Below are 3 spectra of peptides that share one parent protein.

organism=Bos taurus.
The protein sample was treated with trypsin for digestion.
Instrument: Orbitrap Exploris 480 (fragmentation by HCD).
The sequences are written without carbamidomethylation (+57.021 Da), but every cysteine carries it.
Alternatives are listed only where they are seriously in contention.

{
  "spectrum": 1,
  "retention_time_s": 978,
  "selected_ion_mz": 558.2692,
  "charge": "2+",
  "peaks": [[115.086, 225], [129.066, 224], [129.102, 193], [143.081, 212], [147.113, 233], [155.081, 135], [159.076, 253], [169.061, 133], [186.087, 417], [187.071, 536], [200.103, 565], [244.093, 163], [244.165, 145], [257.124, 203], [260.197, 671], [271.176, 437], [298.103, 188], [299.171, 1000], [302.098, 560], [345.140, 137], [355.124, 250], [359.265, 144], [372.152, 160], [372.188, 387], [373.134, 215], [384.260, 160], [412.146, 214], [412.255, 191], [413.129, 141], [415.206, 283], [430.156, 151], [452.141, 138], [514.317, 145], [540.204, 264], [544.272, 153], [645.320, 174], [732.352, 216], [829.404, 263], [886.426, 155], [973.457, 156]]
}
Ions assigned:
* 147.113 = y1+ +K
* 244.165 = y2+ +P
* 544.272 = y6+
* 645.320 = y7+ +T
* 732.352 = y8+ +S
* 829.404 = y9+ +P
* 415.206 = y9++
* 886.426 = y10+ +G
* 973.457 = y11+ +S
* 143.081 = b2+ +AA
* 129.102 = y1-H2O+
* 115.086 = a2+
* 244.093 = GDA internal
Possible peptides:
#1 AASGPSTGGDAPK 0.99

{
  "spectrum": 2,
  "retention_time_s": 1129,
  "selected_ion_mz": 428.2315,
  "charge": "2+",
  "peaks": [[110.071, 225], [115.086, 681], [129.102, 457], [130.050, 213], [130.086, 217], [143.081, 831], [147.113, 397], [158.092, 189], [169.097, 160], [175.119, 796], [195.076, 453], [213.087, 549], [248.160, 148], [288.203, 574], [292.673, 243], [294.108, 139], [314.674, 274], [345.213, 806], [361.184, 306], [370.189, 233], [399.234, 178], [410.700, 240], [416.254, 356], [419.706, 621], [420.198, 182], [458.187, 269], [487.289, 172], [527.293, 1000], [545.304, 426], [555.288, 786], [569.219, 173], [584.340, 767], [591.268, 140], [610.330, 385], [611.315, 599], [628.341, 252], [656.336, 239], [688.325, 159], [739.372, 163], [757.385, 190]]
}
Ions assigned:
* 147.113 = y1+ +K
* 248.160 = y2+ +T
* 345.213 = y3+ +P
* 416.254 = y4+ +A
* 487.289 = y5+ +A
* 584.340 = y6+ +P
* 292.673 = y6++
* 143.081 = b2+ +AA
* 129.102 = y1-H2O+
* 130.086 = y1-NH3+
* 115.086 = a2+
Possible peptides:
#1 AAEPAAPTK 0.99

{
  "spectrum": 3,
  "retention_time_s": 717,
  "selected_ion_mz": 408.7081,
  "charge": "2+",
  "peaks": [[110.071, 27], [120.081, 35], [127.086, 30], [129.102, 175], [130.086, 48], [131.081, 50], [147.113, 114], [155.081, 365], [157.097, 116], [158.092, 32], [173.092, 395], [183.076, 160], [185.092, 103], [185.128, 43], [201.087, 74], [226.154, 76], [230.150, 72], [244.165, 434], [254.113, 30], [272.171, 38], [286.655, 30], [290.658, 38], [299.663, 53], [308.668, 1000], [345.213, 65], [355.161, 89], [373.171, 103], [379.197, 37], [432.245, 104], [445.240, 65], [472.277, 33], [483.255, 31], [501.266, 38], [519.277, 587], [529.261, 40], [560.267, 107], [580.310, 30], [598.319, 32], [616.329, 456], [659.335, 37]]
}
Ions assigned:
* 147.113 = y1+ +K
* 244.165 = y2+ +P
* 345.213 = y3+ +T
* 432.245 = y4+ +S
* 519.277 = y5+ +S
* 616.329 = y6+ +P
* 308.668 = y6++
* 201.087 = b2+ +EA
* 129.102 = y1-H2O+
* 130.086 = y1-NH3+
* 226.154 = y2-H2O+
* 501.266 = y5-H2O+
* 598.319 = y6-H2O+
* 299.663 = y6-H2O++
* 183.076 = b2-H2O+
* 173.092 = a2+
* 157.097 = PS-CO internal
* 185.092 = PS internal
* 373.171 = PSST internal
Possible peptides:
#1 EAPSSTPK 0.99

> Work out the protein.
Brain acid soluble protein 1 (BASP1, P80724).

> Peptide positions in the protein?
AASGPSTGGDAPK (112-124), AAEPAAPTK (130-138), EAPSSTPK (191-198).

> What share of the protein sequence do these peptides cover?
Of the 227 residues in the protein, the peptides cover 30, or 13%.